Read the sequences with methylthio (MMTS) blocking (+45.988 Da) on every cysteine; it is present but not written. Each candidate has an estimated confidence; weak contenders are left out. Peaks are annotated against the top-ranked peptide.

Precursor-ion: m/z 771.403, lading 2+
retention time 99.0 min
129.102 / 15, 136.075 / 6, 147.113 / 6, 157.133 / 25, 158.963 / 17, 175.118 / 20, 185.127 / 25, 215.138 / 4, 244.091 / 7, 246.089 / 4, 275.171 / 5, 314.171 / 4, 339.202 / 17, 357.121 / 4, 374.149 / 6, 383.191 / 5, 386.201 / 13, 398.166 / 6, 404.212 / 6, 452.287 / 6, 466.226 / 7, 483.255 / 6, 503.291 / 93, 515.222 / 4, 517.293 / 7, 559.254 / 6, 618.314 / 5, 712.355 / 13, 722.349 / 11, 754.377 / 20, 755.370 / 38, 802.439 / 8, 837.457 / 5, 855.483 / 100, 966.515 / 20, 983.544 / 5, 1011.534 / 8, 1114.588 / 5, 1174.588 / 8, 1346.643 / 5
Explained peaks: 147.113 is y1; 275.171 is y2; 404.212 is y3; 517.293 is y4; 855.483 is y7; 983.544 is y8; 1114.588 is y9; 185.127 is b2; 314.171 is b3; 559.254 is b5; 129.102 is y1-H2O; 386.201 is y3-H2O; 966.515 is y8-NH3; 157.133 is a2; 339.202 is internal-QPL; 374.149 is internal-NMQ; 452.287 is internal-PLQI
ID: ALENMQPLQIEQK, very high
Chemical formula: C66H112N18O22S
Theoretical neutral mass: 1540.7919 Da
Intensity explained: 47%
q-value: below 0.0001
Protein match: Intermembrane lipid transfer protein VPS13 (VPS13, Q07878)
Residues: 883-895
Observed mass: 1540.791 Da
Residues the ladder does not order: A1-L2, P7-Q9

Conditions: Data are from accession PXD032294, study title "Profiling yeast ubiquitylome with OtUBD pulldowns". The material is from Saccharomyces cerevisiae. Recorded for this sample: material: whole cell lysate, affinity pulldown eluate; medium: YPD; time: mid-exponential phase. enzyme=trypsin. The data come from Q Exactive.